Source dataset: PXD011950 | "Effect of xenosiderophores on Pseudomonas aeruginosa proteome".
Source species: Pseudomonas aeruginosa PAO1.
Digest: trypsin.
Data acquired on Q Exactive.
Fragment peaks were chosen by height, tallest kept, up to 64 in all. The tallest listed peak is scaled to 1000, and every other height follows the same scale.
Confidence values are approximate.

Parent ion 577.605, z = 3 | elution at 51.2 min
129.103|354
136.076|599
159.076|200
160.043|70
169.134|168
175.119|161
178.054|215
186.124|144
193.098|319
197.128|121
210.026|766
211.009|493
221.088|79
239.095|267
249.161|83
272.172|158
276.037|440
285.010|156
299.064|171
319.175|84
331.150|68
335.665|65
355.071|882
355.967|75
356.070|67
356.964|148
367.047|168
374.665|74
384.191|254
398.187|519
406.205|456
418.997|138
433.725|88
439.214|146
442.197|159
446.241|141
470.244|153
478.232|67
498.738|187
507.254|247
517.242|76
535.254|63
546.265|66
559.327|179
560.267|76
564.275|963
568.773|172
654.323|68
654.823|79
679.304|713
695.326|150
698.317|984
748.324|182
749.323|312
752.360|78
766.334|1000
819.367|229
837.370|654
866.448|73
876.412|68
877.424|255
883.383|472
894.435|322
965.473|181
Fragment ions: 175.119 (y1+), 319.175 (y3+), 507.254 (y5+), 564.275 (y6+), 679.304 (y7+), 766.334 (y8+), 837.370 (y9+), 517.242 (y11++), 221.088 (b2+), 406.205 (b4+), 535.254 (b5+), 698.317 (b6+), 398.187 (b7++), 894.435 (b8+), 965.473 (b9+), 546.265 (y6-H2O+), 331.150 (y7-H2O++), 748.324 (y8-H2O+), 374.665 (y8-H2O++), 819.367 (y9-H2O+), 876.412 (b8-H2O+), 877.424 (b8-NH3+), 439.214 (b8-NH3++), 193.098 (a2+), 159.076 (internal-AS), 169.134 (internal-PV-CO), 186.124 (internal-GK), 197.128 (internal-PV), 478.232 (internal-YGKE), 136.076 (Y immonium)
ID: GYGKEYPVASN[Deamidated]GTSSGR, 99%
Modified residues: deamidation on N11
Chemical formula: C73H111N21O28
Theoretical neutral mass: 1729.7907 Da
Intensity explained: 56%
Bonds covered: 12 of 16
Taxon: Pseudomonas aeruginosa